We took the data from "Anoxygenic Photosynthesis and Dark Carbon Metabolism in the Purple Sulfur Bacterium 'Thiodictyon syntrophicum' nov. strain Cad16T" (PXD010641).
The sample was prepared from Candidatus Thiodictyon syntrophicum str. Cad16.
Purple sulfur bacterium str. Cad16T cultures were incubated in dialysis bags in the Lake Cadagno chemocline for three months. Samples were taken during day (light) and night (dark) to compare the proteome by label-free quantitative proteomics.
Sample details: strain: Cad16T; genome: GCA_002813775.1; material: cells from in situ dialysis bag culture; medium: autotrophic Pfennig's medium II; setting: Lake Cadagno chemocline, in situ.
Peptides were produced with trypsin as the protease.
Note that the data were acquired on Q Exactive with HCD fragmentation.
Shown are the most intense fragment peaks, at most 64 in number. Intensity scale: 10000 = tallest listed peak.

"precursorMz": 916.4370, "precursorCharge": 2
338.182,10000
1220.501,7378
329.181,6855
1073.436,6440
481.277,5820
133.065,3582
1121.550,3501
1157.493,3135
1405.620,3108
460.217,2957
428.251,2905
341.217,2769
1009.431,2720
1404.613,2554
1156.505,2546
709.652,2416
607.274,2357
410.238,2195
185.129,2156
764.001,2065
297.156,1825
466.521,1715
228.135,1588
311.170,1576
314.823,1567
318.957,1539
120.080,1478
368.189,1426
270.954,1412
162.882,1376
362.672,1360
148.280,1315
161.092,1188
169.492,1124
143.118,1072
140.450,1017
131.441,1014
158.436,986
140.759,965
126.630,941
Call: SAIGVALFGNGGM[+15.9949]STDYR, 90%
Mods: oxidation on M13
Precursor error: +1.3 ppm
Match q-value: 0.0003
Measured neutral mass: 1830.859 Da
Marked peaks: 338.182 y2; 1220.501 y11; 329.181 b4; 1073.436 y10; 481.277 b6-H2O; 1405.620 y13 M+1; 428.251 b5; 341.217 int AIGV; 1009.431 y10-CH4SO; 1404.613 y13; 1156.505 y11-CH4SO; 410.238 b5-H2O; 185.129 int AI; 228.135 int GVA; 311.170 b4-H2O; 120.080 imm. F